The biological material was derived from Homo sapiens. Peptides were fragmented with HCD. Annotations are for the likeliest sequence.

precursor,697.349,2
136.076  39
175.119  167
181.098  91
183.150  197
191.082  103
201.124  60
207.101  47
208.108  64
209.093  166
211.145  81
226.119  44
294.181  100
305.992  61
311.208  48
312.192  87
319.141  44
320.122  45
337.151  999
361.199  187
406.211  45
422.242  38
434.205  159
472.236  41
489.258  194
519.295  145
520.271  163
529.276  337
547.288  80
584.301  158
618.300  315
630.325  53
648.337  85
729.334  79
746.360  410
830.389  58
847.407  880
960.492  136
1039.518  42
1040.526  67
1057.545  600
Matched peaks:
mz,ion
175.119,y1 +R
361.199,y2 +W
489.258,y3 +Q
618.300,y4 +E
746.360,y5 +Q
847.407,y6 +T
960.492,y7 +L
1057.545,y8 +P
529.276,y8 2+
209.093,b2 +(-17.03)-QP
337.151,b3 +Q
434.205,b4 +P
547.288,b5 +L
648.337,b6 +T
472.236,y3-NH3
729.334,y5-NH3
1040.526,y8-NH3
520.271,y8-H2O 2+
584.301,y9-H2O 2+
191.082,b2-H2O
319.141,b3-H2O
320.122,b3-NH3
630.325,b6-H2O
181.098,a2
406.211,a4
519.295,a5
183.150,PL-CO internal
211.145,PL internal
226.119,PQ internal
294.181,PLT-H2O internal
312.192,PLT internal
Interpretation: (-17.03)-QPQPLTQEQWR
Chance of being right: 99%
Molecular formula: C62H92N18O19; Calculated mass: 1392.6786 Da; Explained intensity: 93%; Backbone bonds with an ion: 9 of 10; Species: Homo sapiens; Residues whose order the peaks leave open: Q1-P2